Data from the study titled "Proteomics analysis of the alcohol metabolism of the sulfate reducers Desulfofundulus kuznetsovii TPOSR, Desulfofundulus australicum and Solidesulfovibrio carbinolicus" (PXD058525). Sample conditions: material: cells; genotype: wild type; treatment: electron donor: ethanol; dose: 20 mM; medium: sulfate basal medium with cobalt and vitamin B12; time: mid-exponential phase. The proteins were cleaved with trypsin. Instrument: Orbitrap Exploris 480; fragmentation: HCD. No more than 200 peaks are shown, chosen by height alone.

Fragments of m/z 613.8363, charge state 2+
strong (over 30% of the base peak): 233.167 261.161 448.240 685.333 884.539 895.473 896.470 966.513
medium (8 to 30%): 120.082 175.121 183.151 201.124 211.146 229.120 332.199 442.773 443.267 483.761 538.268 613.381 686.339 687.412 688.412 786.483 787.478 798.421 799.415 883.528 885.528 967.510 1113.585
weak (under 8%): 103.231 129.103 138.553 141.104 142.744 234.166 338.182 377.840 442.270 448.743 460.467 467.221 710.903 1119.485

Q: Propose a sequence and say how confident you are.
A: LFAPLFAEYR
Assignment confidence: high

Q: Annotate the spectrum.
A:
mz,ion
120.082,immonium F
175.121,y1
183.151,internal-PL-CO
211.146,internal-PL
233.167,a2
261.161,b2
332.199,b3
338.182,y2
448.240,y7++
448.743,y7++ isotope
467.221,y3
483.761,y8++
538.268,y4
685.333,y5
686.339,y5 isotope
798.421,y6
895.473,y7
896.470,y7 isotope
966.513,y8
967.510,y8 isotope
1113.585,y9

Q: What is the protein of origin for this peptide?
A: LysR family transcriptional regulator (C3Y92_16605, A0A4P6HNW8, Solidesulfovibrio carbinolicus), residues 105 to 114.